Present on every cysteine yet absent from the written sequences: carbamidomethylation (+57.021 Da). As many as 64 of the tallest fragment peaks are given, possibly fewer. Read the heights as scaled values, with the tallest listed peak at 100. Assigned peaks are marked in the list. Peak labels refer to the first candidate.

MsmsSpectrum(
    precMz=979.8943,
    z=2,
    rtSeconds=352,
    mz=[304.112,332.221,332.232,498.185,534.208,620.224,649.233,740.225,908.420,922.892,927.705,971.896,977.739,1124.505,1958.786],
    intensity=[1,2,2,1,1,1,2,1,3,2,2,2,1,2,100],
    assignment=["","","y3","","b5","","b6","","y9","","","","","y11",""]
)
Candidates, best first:
* DTESTDADSESEGDSTGKK | highly likely
PTMs: none
Chemical formula: C74H119N21O41
Calculated monoisotopic mass: 1957.7872 Da
Precursor error: -6.7 ppm
Intensity explained: 8%
Bonds covered: 5 of 18
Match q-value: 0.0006
Protein's organism: Mus musculus
Precursor neutral mass: 1957.774 Da
Order taken from the database: D1-T5, A7-D8, S9-E10, S11-T16, G17-K19

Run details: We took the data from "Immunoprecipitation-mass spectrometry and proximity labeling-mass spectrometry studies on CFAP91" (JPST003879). The sample is from Mus musculus. Conditions of this sample: method: nanoLC-MS/MS, timsTOF Pro. Proteolysis was carried out with trypsin.